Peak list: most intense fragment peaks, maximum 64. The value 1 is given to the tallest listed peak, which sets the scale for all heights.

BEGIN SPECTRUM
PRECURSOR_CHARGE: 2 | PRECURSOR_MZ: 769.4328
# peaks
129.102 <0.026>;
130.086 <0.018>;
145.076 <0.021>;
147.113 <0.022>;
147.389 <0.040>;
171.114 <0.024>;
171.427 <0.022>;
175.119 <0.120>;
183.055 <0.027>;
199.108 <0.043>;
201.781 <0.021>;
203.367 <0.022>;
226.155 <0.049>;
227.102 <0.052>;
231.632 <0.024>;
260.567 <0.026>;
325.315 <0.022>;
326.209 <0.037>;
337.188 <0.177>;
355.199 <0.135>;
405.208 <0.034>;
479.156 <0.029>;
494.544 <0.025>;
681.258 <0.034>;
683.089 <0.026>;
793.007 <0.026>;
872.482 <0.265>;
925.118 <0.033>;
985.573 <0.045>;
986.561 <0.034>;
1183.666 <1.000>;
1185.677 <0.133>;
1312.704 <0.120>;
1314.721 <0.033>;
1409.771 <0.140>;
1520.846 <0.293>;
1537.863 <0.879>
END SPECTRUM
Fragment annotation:
175.119,y1 +R
872.482,y8
985.573,y9 +I
1183.666,y11 +PT
1312.704,y12 +E
1409.771,y13 +P
226.155,b2 +KP
355.199,b3 +E
337.188,b3-H2O
1537.863,precursor
171.114,internal-IG
199.108,internal-PT
227.102,internal-PE
Sequences that fit:
1. KPEPTIGEGEVLIR	90%
PTMs: none
Molecular formula: C68H116N18O22
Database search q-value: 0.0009
Protein: Synaptic vesicle membrane protein VAT-1 homolog-like isoform X1 (LOC113503902, A0A7E5WMD6)
Location: 67-80
Organism: Trichoplusia ni
Measured neutral mass: 1536.851 Da

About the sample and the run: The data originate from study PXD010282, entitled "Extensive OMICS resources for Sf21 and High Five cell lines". Organisms in this study: Spodoptera frugiperda and Trichoplusia ni. Sample details: strain: High Five; material: cells; extract: tryptic peptides, high pH reversed-phase prefractionated; method: MaxQuant Andromeda peak list, HCD FTMS. Digestion was done with trypsin. These are deconvoluted peaks, so an ion of higher charge, the precursor included, can appear at its 1+ m/z.